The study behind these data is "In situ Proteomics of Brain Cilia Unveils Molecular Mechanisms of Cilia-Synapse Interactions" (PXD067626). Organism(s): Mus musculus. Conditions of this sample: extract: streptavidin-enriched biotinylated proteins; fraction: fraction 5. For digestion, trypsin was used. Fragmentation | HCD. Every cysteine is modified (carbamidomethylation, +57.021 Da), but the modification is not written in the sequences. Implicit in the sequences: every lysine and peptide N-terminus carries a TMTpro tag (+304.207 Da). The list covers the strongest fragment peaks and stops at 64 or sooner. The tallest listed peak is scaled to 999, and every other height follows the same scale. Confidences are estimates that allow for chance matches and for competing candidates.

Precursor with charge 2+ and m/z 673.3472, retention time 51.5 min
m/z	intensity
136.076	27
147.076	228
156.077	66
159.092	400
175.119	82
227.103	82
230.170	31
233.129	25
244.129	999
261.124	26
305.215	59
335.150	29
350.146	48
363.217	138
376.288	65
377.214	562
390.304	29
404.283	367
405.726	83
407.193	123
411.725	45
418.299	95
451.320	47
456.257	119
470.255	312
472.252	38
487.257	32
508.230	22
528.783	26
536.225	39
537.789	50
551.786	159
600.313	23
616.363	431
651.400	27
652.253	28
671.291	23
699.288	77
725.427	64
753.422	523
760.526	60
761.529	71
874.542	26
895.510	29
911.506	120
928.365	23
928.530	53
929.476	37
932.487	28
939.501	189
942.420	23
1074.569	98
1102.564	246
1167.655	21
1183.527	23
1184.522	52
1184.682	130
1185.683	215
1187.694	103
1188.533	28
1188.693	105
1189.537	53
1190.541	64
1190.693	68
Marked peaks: 147.076 y1 +Q | 244.129 y2 +P | 407.193 y3 +Y | 404.283 b1 +V | 616.363 b3 +PD | 753.422 b4 +H | 377.214 b4 2+ | 939.501 b5 +W | 470.255 b5 2+ | 1102.564 b6 +Y | 551.786 b6 2+ | 600.313 b7 2+ +P | 227.103 y2-NH3 | 376.288 a1 | 725.427 a4 | 911.506 a5 | 1074.569 a6 | 233.129 int. YP-CO | 261.124 int. YP | 350.146 int. PDH | 536.225 int. PDHW | 699.288 int. PDHWY | 136.076 immonium Y | 159.092 immonium W | 305.215 intact tag
Ranking:
#1 VPDHWYPQ (confidence 98%)
Modified residues: only the fixed ones | Molecular formula: C58[13C]7H89N13[15N]2O16 | Calculated mass: 1344.6787 Da | Explained intensity: 70% | Protein's organism: Mus musculus | Order not fixed by the main ion series: P2-D3